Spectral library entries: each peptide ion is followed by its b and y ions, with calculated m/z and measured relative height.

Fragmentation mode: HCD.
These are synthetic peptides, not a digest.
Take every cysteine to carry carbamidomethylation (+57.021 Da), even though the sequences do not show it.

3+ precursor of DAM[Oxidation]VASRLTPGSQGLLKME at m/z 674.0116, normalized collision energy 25
148.060 20 y1
187.071 9 b2
279.101 13 y2
334.107 30 b3
374.176 11 b7++
407.196 9 y3
430.718 7 b8++
433.175 11 b4
481.242 43 b9++
481.752 15 y9++
504.212 7 b5
520.280 9 y4
530.279 100 y10++
558.279 2 b11++
580.803 4 y11++
633.364 4 y5
665.825 4 b13++
690.385 22 y6
694.335 9 b14++
747.345 4 b7
750.877 4 b15++
758.911 20 y14++
794.430 54 y15++
807.419 7 b16++
818.444 4 y7
843.964 48 y16++
860.429 11 b8
905.476 7 y8
917.482 15 y17++
936.987 9 b18++
961.477 54 b9
962.498 24 y9
1059.550 41 y10

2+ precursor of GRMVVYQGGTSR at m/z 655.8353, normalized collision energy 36
175.119 65 y1
214.130 32 b2
477.242 28 y5
543.307 37 b5
605.300 32 y6
706.370 27 b6
768.363 100 y7
834.429 32 b7
867.432 85 y8
891.451 9 b8
948.472 11 b9
966.500 47 y9
1097.541 81 y10
1136.552 8 b11

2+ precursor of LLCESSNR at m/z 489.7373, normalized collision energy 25
227.175 24 b2
376.194 4 y3
376.653 43 y6++
387.206 9 b3
433.195 15 y7++
463.226 16 y4
516.249 2 b4
592.269 25 y5
752.299 100 y6
865.383 11 y7

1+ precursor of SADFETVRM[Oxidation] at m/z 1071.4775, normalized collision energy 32
274.103 36 b3
322.154 20 y2
421.172 32 b4
550.214 40 b5
651.262 36 b6
750.330 20 b7
798.381 96 y6
906.432 100 b8

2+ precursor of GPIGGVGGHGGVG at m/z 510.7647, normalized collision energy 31
155.081 62 b2
175.108 4 y2
268.166 19 b3
325.187 10 b4
382.208 5 b5
395.204 2 b10++
423.714 5 b11++
426.210 4 y5
433.728 2 y11++
473.249 6 b12++
481.277 5 b6
482.254 18 y12++
483.231 5 y6
540.253 25 y7
639.321 9 y8
696.342 20 y9
732.379 3 b9
753.364 100 y10
846.422 2 b11
866.448 25 y11

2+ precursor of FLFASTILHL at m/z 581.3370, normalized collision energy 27
261.160 49 b2
269.161 13 y2
382.245 7 y3
408.228 12 b3
451.261 10 y8++
479.265 3 b4
495.329 3 y4
507.803 1 y9++
596.377 5 y5
683.409 30 y6
754.446 35 y7
901.514 100 y8
1014.598 5 y9

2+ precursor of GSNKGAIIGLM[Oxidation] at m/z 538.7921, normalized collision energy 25
166.053 100 y1
279.137 18 y2
336.159 42 y3
387.199 3 b4
399.727 4 b9++
444.220 2 b5
449.243 29 y4
456.269 2 b10++
515.257 11 b6
562.327 7 y5
628.341 31 b7
690.385 3 y7
741.425 48 b8
798.447 31 b9
818.480 1 y8
911.531 49 b10
932.523 2 y9

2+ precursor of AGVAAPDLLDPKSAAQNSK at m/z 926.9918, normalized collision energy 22
228.134 5 b3
234.145 1 y2
299.171 13 b4
348.188 2 y3
370.208 25 b5
476.246 2 y4
547.283 4 y5
582.288 2 b7
618.321 2 y6
636.351 1 y12++
695.372 6 b8
705.353 4 y7
742.391 60 y14++
777.910 19 y15++
808.456 7 b9
813.428 18 y16++
853.939 4 b18++
862.963 5 y17++
923.483 54 b10
930.500 100 y9
1045.527 13 y10
1158.611 7 y11
1271.695 6 y12
1306.700 1 b14
1377.737 2 b15
1386.722 1 y13
1483.775 50 y14
1505.796 2 b16
1554.812 5 y15